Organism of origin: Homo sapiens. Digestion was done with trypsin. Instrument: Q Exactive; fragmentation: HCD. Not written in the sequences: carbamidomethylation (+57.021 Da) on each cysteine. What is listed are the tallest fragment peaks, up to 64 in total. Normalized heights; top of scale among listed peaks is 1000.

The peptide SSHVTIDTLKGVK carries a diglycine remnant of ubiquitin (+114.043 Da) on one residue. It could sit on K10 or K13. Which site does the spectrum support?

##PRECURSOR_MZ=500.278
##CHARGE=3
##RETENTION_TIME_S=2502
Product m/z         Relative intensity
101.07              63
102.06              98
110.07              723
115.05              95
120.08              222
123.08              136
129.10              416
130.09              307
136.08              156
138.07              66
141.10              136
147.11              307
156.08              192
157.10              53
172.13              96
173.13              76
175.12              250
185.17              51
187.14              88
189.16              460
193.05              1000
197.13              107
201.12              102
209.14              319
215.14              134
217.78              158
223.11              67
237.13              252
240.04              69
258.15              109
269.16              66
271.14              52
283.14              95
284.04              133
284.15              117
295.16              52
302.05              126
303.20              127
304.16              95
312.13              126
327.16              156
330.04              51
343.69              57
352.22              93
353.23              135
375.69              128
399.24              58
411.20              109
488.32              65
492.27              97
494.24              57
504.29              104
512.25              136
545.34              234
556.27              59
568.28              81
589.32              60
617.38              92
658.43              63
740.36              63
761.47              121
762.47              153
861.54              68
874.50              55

The modified residue is K10: SSHVTIDTLK(gg)GVK. The fragment evidence, y1 at 147.11 and y3 at 303.20, agrees with K10 but not with K13.

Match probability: 99%
Ions assigned:
- y1, 147.11
- y3, 303.20
- y4, 545.34
- y5, 658.43
- y7, 874.50
- b3, 312.13
- b4, 411.20
- b5, 512.25
- b7, 740.36
- y1-H2O, 129.10
- y1-NH3, 130.09
- b5-H2O, 494.24
- b6-H2O 2+, 304.16
- int. K(gg)GV, 399.24
- imm H, 110.07